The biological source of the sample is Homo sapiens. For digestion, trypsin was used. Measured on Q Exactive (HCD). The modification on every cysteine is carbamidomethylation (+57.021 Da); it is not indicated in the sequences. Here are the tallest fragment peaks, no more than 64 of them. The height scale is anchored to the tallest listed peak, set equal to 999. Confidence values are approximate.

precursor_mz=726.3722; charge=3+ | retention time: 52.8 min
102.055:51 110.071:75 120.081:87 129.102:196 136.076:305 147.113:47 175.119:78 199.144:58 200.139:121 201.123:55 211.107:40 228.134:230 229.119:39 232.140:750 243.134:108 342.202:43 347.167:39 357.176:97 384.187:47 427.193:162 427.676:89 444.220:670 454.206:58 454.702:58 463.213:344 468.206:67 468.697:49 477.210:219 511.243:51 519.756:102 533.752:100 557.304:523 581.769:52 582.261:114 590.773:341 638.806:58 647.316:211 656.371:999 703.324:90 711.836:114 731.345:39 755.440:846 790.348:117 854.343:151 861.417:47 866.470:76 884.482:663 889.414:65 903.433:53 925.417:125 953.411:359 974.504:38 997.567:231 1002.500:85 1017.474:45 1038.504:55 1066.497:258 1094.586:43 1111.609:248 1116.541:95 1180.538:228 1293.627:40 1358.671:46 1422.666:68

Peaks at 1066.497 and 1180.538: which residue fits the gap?
With a residue mass of 114.043, asparagine (N) matches the gap of 114.041.

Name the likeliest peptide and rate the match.
YGTM[Oxidation]RDNVLNLEVVLPDGR - confident, 99%

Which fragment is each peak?
immonium E at 102.055 | immonium Y at 136.076 | y1+ at 175.119 | int VV at 199.144 | int LN-CO at 200.139 | int EV-CO at 201.123 | int EV-H2O at 211.107 | int LN at 228.134 | int EV at 229.119 | y2+ at 232.140 | int LE at 243.134 | int LEV at 342.202 | y3+ at 347.167 | int NLE at 357.176 | y4-NH3+ at 427.193 | b7++ at 427.676 | y4+ at 444.220 | b8-H2O++ at 468.206 | b8-NH3++ at 468.697 | b8++ at 477.210 | b9++ at 533.752 | y5+ at 557.304 | b10-H2O++ at 581.769 | b10-NH3++ at 582.261 | b10++ at 590.773 | b11-NH3++ at 638.806 | b11++ at 647.316 | y6+ at 656.371 | b12-NH3++ at 703.324 | b12++ at 711.836 | y7+ at 755.440 | b7-CH4SO+ at 790.348 | b7+ at 854.343 | y8-H2O+ at 866.470 | y8+ at 884.482 | b8-CH4SO+ at 889.414 | a8+ at 925.417 | b8+ at 953.411 | y9+ at 997.567 | b9-CH4SO+ at 1002.500 | a9+ at 1038.504 | b9+ at 1066.497 | y10-NH3+ at 1094.586 | y10+ at 1111.609 | b10-CH4SO+ at 1116.541 | b10+ at 1180.538 | b11+ at 1293.627 | b12-CH4SO+ at 1358.671 | b12+ at 1422.666

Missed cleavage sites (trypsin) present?
The enzyme failed to cut after R5, giving a count of 1.

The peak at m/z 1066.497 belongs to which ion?
The signal at m/z 1066.497 is annotated b9+: the first 9 residues (YGTMRDNVL), charge 1+.